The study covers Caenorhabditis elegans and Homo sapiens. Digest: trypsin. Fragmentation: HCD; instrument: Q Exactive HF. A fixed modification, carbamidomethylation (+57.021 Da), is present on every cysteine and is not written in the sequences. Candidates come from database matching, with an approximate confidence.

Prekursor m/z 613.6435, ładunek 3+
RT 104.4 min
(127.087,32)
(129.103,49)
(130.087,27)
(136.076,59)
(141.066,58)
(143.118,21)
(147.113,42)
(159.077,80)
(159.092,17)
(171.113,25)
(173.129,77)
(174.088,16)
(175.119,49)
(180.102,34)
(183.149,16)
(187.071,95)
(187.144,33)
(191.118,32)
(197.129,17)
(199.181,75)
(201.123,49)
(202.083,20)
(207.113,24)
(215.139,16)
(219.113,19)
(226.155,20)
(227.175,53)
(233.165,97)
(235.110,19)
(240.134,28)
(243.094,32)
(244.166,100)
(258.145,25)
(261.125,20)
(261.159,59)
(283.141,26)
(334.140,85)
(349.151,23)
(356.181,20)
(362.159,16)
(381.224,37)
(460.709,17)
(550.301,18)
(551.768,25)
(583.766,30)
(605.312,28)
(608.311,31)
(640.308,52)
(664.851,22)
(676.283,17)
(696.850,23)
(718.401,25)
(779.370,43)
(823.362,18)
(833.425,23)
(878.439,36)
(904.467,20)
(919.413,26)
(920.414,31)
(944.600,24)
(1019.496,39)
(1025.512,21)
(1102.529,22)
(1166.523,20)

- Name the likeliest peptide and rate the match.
  GEFIILM[Oxidation]DADLSHHPK [confident, 99%]

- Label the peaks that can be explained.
  - y2, 244.166
- b2, 187.071
- b3, 334.140
- a2, 159.077
- y11^2, 640.308
- y1-H2O, 129.103
- y1, 147.113
- y9, 1019.496
- y3, 381.224
- y3^2, 191.118
- y11-CH4SO^2, 608.311
- y10^2, 583.766
- y5, 605.312
- y1-NH3, 130.087
- y10-CH4SO^2, 551.768
- y6, 718.401
- y12^2, 696.850
- y7, 833.425
- y10-CH4SO, 1102.529
- y12-CH4SO^2, 664.851
- y8, 904.467
- y10, 1166.523
- y2-H2O, 226.155
- internal SHH, 362.159

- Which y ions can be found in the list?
  y1, y2, y3, y5, y6, y7, y8, y9, y10, y11 and y12.